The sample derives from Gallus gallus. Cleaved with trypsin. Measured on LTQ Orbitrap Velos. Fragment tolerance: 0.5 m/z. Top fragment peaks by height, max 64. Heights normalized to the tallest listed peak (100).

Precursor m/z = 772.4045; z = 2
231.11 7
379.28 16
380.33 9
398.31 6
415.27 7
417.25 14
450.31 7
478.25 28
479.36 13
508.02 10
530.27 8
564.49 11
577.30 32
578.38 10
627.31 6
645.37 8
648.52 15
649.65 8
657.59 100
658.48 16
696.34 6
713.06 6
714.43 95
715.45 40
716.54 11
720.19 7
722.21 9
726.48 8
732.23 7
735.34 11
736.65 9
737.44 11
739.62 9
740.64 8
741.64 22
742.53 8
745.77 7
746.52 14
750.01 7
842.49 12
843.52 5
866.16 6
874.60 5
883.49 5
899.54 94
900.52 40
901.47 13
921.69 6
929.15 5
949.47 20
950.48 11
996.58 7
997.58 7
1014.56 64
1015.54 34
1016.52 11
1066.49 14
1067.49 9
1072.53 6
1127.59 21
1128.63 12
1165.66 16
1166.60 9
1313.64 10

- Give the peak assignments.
  231.11: b_2 | 379.28: y_3 | 417.25: b_3 | 450.31: y_8++ | 478.25: y_4 | 479.36: y_4 iso1 | 508.02: y_9++ | 530.27: b_4 | 564.49: y_10++ | 577.30: y_5 | 578.38: y_5 iso1 | 627.31: b_5-H2O | 645.37: b_5 | 657.59: y_11++ | 696.34: y_6-H2O | 713.06: y_12-H2O++ | 714.43: y_6 | 715.45: y_6 iso1 | 722.21: y_12++ | 842.49: y_7 | 843.52: y_7 iso1 | 899.54: y_8 | 900.52: y_8 iso1 | 949.47: b_8-H2O | 996.58: y_9-H2O | 997.58: y_9-NH3 | 1014.56: y_9 | 1015.54: y_9 iso1 | 1066.49: b_9 | 1067.49: b_9 iso1 | 1127.59: y_10 | 1128.63: y_10 iso1 | 1165.66: b_10 | 1166.60: b_10 iso1 | 1313.64: y_11

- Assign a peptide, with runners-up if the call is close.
  TEWLDGKHVVFGR (almost certain, 99%)

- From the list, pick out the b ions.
  b2, b3, b4, b5, b9 and b10.

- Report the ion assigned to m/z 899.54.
  That's y_8 at m/z 899.54, in other words the last 8 residues (GKHVVFGR), charge 1+.